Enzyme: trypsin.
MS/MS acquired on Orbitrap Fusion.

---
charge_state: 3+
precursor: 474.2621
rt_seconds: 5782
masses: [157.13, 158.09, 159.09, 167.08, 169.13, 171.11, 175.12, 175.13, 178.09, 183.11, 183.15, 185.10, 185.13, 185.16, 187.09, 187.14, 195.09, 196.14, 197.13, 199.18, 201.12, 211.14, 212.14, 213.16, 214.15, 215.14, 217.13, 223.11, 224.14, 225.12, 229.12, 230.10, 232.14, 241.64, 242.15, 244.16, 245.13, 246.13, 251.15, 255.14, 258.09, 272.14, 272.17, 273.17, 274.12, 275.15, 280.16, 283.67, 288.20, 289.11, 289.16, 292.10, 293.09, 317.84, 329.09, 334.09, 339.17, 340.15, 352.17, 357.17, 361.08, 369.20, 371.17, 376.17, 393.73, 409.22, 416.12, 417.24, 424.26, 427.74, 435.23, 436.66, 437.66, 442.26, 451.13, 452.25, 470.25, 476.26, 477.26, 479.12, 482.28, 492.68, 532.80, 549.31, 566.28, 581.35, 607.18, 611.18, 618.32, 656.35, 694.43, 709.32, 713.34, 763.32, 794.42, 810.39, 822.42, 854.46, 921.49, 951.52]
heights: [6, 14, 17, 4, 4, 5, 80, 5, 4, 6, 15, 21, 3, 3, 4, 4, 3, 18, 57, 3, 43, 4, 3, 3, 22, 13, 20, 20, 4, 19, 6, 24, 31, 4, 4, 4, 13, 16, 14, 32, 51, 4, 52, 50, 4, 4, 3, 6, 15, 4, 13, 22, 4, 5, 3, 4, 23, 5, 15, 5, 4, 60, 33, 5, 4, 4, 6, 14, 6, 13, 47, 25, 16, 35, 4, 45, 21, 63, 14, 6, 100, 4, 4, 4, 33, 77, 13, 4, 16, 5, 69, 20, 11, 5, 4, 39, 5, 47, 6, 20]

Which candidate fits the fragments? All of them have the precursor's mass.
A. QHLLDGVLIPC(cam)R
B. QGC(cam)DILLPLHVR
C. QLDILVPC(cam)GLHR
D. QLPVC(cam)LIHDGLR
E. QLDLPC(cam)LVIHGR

Selected: E, QLDLPC(cam)LVIHGR. b and y ions with a match: 1 for A, 1 for B, 8 for C, 3 for D and 15 for E.

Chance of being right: 0.99
Peaks accounted for:
175.12 y1
232.14 y2
369.20 y3
185.10 y3 2+
482.28 y4
241.64 y4 2+
581.35 y5
694.43 y6
854.46 y7
427.74 y7 2+
951.52 y8
476.26 y8 2+
532.80 y9 2+
242.15 b2
357.17 b3
158.09 y1-NH3
352.17 y3-NH3
224.14 b2-H2O
225.12 b2-NH3
339.17 b3-H2O
340.15 b3-NH3
452.25 b4-H2O
549.31 b5-H2O
709.32 b6-H2O
822.42 b7-H2O
921.49 b8-H2O
214.15 a2
183.15 int(LP-CO)
185.16 int(LV-CO)
195.09 int(HG)
201.12 int(LD-CO)
211.14 int(LP)
213.16 int(LV)
229.12 int(LD)
230.10 int(PC(cam)-CO)
246.13 int(C(cam)L-CO)
251.15 int(IH)
258.09 int(PC(cam))
274.12 int(C(cam)L)
371.17 int(LPC(cam))